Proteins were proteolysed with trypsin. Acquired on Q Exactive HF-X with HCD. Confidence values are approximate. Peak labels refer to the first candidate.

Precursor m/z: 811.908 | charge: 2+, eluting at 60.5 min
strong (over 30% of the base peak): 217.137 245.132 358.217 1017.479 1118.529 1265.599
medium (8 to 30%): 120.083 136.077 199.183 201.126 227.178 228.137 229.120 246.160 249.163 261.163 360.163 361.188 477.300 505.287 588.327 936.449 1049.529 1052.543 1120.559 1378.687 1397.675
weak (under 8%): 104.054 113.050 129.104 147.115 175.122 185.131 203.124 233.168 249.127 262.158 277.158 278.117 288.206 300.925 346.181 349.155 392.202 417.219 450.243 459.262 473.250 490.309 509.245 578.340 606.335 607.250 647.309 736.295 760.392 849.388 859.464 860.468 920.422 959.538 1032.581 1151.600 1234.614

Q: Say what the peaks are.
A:
175.122	y1
246.160	y2
361.188	y3
736.295	y6
849.388	y7
920.422	y8
1017.479	y9
509.245	y9²⁺
1118.529	y10
1265.599	y11
1378.687	y12
245.132	b2
358.217	b3
505.287	b4
606.335	b5
588.327	b5-H2O
217.137	a2
578.340	a5
185.131	int. AL
233.168	int. FL-CO
249.127	int. FT
261.163	int. FL
346.181	int. FTP
417.219	int. FTPA
104.054	immonium M
120.083	immonium F

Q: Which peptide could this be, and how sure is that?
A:
  PFLFTPALEMDDAR - high, 99%

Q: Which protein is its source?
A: Xaa-Pro peptidase family protein (RAK27_06800, A0AAW9K7V1, Carnobacterium maltaromaticum), residues 53 to 66.

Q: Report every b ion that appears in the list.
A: b2, b3, b4 and b5.

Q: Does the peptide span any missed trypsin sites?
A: The peptide contains none.